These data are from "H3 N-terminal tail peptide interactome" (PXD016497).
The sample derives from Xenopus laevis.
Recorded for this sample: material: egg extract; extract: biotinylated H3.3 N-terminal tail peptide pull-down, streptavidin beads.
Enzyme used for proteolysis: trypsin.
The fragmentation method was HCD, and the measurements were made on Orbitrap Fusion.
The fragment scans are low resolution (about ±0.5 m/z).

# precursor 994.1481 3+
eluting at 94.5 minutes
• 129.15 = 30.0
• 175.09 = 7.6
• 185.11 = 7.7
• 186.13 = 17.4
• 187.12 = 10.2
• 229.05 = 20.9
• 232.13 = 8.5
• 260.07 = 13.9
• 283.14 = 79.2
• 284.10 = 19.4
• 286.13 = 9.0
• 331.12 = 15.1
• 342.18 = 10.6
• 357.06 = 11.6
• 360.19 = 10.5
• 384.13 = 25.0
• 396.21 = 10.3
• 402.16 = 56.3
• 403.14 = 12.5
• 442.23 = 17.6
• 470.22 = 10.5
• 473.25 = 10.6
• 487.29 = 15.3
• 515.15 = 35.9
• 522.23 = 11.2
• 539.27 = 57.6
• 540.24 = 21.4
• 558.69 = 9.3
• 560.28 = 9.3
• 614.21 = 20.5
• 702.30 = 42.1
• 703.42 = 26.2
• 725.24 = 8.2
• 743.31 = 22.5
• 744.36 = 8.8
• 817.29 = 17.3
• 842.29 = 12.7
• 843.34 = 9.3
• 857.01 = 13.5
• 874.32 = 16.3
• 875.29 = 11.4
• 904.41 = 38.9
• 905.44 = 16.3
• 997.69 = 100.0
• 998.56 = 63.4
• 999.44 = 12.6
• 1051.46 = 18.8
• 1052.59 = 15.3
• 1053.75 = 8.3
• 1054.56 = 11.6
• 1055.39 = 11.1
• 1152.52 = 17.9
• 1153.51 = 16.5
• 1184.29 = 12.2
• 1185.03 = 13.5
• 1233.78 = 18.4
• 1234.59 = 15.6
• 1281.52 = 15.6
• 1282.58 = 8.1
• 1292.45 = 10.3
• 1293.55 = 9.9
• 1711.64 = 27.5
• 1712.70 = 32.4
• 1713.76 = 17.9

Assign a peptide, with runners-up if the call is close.
SGDAAIVEMIPGKPMCVETFSDYPPLGR (prob. 99%)

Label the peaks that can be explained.
175.09 (y_1), 232.13 (y_2), 442.23 (y_4), 539.27 (y_5), 702.30 (y_6), 817.29 (y_7), 904.41 (y_8), 1051.46 (y_9), 1152.52 (y_10), 1281.52 (y_11), 1711.64 (y_15), 997.69 (y_18(2+)), 1184.29 (y_21(2+)), 1233.78 (y_22(2+)), 260.07 (b_3), 331.12 (b_4), 402.16 (b_5), 515.15 (b_6), 743.31 (b_8), 874.32 (b_9), 522.23 (y_5-17), 384.13 (b_5-18), 725.24 (b_8-18), 614.21 (b_7 or y_16(3+)), 403.14 (b_5 M+1), 540.24 (y_5 M+1), 744.36 (b_8 M+1), 875.29 (b_9 M+1), 905.44 (y_8 M+1), 1052.59 (y_9 M+1), 1153.51 (y_10 M+1), 1282.58 (y_11 M+1), 1712.70 (y_15 M+1)

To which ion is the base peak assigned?
m/z: 997.69 | Ion: y_18(2+) | Description: the last 18 residues (PGKPMCVETFSDYPPLGR), charge 2+

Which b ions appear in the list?
b3, b4, b5, b6, b8 and b9.

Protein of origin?
Elongation factor 1-alpha, oocyte form (P17508), residues 396 to 423; the same sequence is also encoded elsewhere (other genes: 1).

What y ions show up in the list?
y1, y2, y4, y5, y6, y7, y8, y9, y10, y11, y15, y18, y21 and y22.